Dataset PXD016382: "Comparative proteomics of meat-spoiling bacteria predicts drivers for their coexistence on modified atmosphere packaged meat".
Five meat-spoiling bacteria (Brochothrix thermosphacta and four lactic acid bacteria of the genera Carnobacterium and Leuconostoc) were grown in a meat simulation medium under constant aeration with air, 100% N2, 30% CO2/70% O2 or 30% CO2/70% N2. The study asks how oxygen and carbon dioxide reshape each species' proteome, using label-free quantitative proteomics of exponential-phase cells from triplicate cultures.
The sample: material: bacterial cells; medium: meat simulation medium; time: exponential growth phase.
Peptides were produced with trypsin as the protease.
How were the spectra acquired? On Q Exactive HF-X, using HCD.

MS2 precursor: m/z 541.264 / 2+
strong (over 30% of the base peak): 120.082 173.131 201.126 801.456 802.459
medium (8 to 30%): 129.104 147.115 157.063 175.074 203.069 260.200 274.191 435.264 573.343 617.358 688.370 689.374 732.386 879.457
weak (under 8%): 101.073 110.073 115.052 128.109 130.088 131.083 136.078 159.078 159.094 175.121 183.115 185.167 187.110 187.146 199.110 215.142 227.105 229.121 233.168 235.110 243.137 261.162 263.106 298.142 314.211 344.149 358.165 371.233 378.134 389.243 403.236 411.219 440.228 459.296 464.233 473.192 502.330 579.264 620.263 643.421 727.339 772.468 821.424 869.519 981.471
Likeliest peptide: SDFDDIEIK
P(correct): 0.99
Formula: C47H72N10O19; Monoisotopic mass: 1080.4975 Da; Matched intensity: 29%; Backbone bonds with an ion: 7 of 8; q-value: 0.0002; Measured neutral mass: 1080.513 Da
Assigned peaks:
y1: 147.115
y2: 260.200
y3: 389.243
y4: 502.330
y5: 617.358
y6: 732.386
y7: 879.457
y7++: 440.228
b2: 203.069
y1-H2O: 129.104
y1-NH3: 130.088
y3-H2O: 371.233
a2: 175.074
internal DDI: 344.149
internal DIE: 358.165
internal DFD: 378.134
internal DDIE: 473.192
Imm-F: 120.082